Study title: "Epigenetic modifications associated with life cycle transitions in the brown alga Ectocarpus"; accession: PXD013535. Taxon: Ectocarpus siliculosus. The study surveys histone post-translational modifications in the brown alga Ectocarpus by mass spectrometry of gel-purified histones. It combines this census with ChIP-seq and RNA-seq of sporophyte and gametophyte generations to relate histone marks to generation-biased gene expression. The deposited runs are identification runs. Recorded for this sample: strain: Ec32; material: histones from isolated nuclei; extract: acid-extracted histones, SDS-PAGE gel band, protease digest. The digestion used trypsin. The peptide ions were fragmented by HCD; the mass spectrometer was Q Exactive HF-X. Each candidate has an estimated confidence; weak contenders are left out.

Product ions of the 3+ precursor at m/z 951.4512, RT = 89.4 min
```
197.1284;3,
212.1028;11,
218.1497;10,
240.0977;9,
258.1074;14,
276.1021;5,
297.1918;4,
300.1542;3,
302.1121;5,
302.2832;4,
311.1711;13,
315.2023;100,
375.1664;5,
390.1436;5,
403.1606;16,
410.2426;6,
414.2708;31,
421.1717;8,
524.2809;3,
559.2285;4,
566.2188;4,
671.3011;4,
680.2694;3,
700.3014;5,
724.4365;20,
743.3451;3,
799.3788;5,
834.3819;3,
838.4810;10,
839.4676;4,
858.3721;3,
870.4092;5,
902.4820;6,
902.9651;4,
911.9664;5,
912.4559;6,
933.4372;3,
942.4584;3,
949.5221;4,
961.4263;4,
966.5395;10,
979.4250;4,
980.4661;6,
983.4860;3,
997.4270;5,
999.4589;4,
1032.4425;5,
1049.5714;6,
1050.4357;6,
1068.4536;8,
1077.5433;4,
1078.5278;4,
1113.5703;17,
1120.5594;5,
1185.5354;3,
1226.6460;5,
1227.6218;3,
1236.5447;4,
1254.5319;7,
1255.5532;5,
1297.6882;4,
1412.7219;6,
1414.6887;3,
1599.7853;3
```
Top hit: EQYYGGPTTAWWDAIM(ox)QNPNVVPAK
Reliability: very high, 99%
Modified residues: oxidation on M16; Precursor error: +1.5 ppm; Bond coverage: 15 of 24; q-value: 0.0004; From protein: Uncharacterized protein (Esi_0022_0102, D8LIG6); Position in protein: 266-290; Protein's organism: Ectocarpus siliculosus
Assigned peaks:
mz,ion
218.1497,y(2)
315.2023,y(3)
414.2708,y(4)
724.4365,y(7)
838.4810,y(8)
966.5395,y(9)
1113.5703,y(10)
1226.6460,y(11)
1297.6882,y(12)
1412.7219,y(13)
258.1074,b(2)
421.1717,b(3)
997.4270,b(9)
1068.4536,b(10)
1254.5319,b(11)
297.1918,y(3)-H2O
949.5221,y(9)-NH3
1049.5714,y(10)-CH4SO
240.0977,b(2)-H2O
403.1606,b(3)-H2O
566.2188,b(4)-H2O
680.2694,b(6)-H2O
979.4250,b(9)-H2O
1050.4357,b(10)-H2O
1236.5447,b(11)-H2O
197.1284,int(VP)
212.1028,int(NP)
276.1021,int(M(ox)Q)
300.1542,int(PTT)
302.1121,int(WD)
311.1711,int(PNV)
375.1664,int(YGGP)
390.1436,int(M(ox)QN)
410.2426,int(PNVV)
559.2285,int(AWWD)